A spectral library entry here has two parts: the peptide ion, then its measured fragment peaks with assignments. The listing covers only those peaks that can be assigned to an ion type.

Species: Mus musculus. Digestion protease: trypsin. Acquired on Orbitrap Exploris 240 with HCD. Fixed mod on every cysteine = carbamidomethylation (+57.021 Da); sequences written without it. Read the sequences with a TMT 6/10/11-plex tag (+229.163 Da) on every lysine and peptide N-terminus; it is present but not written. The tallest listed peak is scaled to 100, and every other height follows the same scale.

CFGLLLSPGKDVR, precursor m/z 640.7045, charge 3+
(120.079,12)[immonium F] (175.116,19)[y1] (230.166,100)[cleaved tag]
(274.183,55)[y2] (390.194,7)[b1] (594.282,13)[b3]
(627.357,10)[int PGKD] (679.370,6)[a4] (707.363,22)[b4]
(820.446,14)[b5] (900.531,9)[y6] (987.559,6)[y7]
(988.563,6)[y7 iso1]
Reliability: probable, 90%

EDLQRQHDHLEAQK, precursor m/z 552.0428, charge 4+
(110.070,70)[immonium H] (215.136,4)[int LE-CO] (223.152,2)[int HL-CO]
(225.095,4)[int HD-CO] (230.167,19)[cleaved tag] (243.130,3)[int LE]
(244.154,2)[y2-NH3(2+)] (251.146,2)[int HL] (253.090,4)[int HD]
(359.207,4)[b1] (376.270,25)[y1] (417.874,7)[b8(3+)]
(436.239,4)[b5(2+)] (463.560,18)[b9(3+)] (474.232,20)[b2]
(487.300,10)[y2-NH3] (500.267,4)[b6(2+)] (504.326,16)[y2]
(544.269,3)[b11(3+)] (568.796,11)[b7(2+)] (575.362,33)[y3]
(587.315,4)[b3] (617.305,3)[b8-H2O(2+)] (617.796,9)[b8-NH3(2+)]
(626.308,100)[b8(2+)] (685.830,7)[b9-H2O(2+)] (686.329,8)[b9-NH3(2+)]
(686.392,7)[y4-H2O] (687.383,3)[y4-NH3] (694.835,24)[b9(2+)]
(704.402,26)[y4] (715.370,2)[b4] (817.484,5)[y5]
(854.445,2)[b5-NH3] (982.498,2)[b6-NH3] (1251.608,3)[b8]
Reliability: confident, 99%

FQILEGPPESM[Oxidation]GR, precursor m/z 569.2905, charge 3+
(155.079,8)[int GP] (175.116,4)[y1] (199.105,5)[int PE-CO]
(227.099,6)[int PE] (230.166,18)[cleaved tag] (232.136,3)[y2]
(243.130,4)[int LE] (314.129,2)[int PES] (314.651,4)[y6-CH4SO(2+)]
(346.650,7)[y6(2+)] (349.238,5)[a1] (363.177,9)[y7-CH4SO(2+)]
(377.233,19)[b1] (395.175,8)[y7(2+)] (402.203,9)[y4-CH4SO]
(466.201,7)[y4] (477.295,13)[a2] (505.289,100)[b2]
(531.244,8)[y5-CH4SO] (590.377,25)[a3] (595.241,5)[y5]
(618.371,78)[b3] (628.294,65)[y6-CH4SO] (692.291,30)[y6]
(703.457,3)[a4] (725.345,18)[y7-CH4SO] (731.453,25)[b4]
(782.365,25)[y8-CH4SO] (789.342,3)[y7] (832.498,4)[a5]
(846.362,4)[y8] (860.493,12)[b5] (911.406,14)[y9-CH4SO]
(917.513,11)[b6]
Reliability: confident, 99%

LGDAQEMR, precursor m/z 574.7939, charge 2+
(112.085,10)[immonium R-NH3] (157.106,2)[y1-H2O] (158.090,22)[y1-NH3]
(175.116,55)[y1] (200.100,7)[int AQ] (230.166,47)[cleaved tag]
(244.089,2)[int GDA] (258.104,4)[int QE] (289.128,17)[y2-NH3]
(306.155,68)[y2] (315.125,2)[int DAQ] (315.254,12)[a1]
(329.141,6)[int AQE] (343.249,12)[b1] (400.270,6)[b2]
(418.169,3)[y3-NH3] (435.195,4)[y3] (515.295,80)[b3]
(546.225,3)[y4-NH3] (558.337,3)[a4] (563.252,4)[y4]
(565.787,2)[precursor-H2O(2+)] (586.331,41)[b4] (617.262,4)[y5-NH3]
(634.287,100)[y5] (686.392,18)[a5] (714.387,50)[b5]
(732.285,4)[y6-NH3] (749.312,6)[y6] (789.304,3)[y7-NH3]
(806.332,31)[y7] (815.433,25)[a6] (826.401,6)[b6-NH3]
(843.427,50)[b6]
Reliability: confident, 99%

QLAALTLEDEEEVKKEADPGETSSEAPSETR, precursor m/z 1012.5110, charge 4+
(175.116,10)[y1] (230.166,29)[cleaved tag] (276.162,23)[y2]
(330.229,5)[a1] (358.223,25)[b1] (471.306,16)[b2]
(542.341,22)[b3] (572.258,5)[y5-NH3] (589.283,13)[y5]
(613.377,28)[b4] (660.320,14)[y6] (673.360,5)[int KEAD]
(726.458,25)[b5] (809.494,4)[b6-H2O] (827.504,17)[b6]
(876.389,5)[y8] (900.820,41)[b18(3+)] (901.154,96)[b18(3+) iso1]
(922.576,6)[b7-H2O] (940.586,3)[b7] (955.129,6)[y22(3+)]
(955.460,19)[y22(3+) iso1] (963.423,6)[y9] (1008.258,4)[precursor-NH3(4+)]
(1008.505,4)[precursor-NH3(4+) iso1] (1008.761,6)[precursor-NH3(4+) iso2] (1064.465,9)[y10]
(1069.626,12)[b8] (1184.651,18)[b9] (1313.691,4)[b10]
(1329.568,5)[y13-H2O] (1347.578,100)[y13]
Reliability: confident, 99%